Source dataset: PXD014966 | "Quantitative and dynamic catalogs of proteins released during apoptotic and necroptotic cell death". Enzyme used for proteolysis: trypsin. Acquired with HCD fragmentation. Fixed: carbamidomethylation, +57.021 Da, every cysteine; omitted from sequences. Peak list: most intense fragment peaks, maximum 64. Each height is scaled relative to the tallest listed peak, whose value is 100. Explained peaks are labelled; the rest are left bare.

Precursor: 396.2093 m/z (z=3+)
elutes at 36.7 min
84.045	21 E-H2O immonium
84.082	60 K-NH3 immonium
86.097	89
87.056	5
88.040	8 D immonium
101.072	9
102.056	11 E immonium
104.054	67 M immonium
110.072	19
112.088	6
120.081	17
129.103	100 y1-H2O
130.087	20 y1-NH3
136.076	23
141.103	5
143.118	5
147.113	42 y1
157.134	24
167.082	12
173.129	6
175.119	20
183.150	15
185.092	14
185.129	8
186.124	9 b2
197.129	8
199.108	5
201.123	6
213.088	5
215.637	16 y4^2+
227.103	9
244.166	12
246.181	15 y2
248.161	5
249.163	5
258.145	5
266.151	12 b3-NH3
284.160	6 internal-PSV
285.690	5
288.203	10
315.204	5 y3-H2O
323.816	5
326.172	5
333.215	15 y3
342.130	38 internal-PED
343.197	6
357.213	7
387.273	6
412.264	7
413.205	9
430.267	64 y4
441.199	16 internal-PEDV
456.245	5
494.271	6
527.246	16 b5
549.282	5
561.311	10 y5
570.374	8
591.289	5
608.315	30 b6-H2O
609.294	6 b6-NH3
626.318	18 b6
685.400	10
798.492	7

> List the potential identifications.
1) GKPEDVMPSVK - 99%

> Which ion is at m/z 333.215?
m/z 333.215 corresponds to y3, i.e. the last 3 residues (SVK), charge 1+.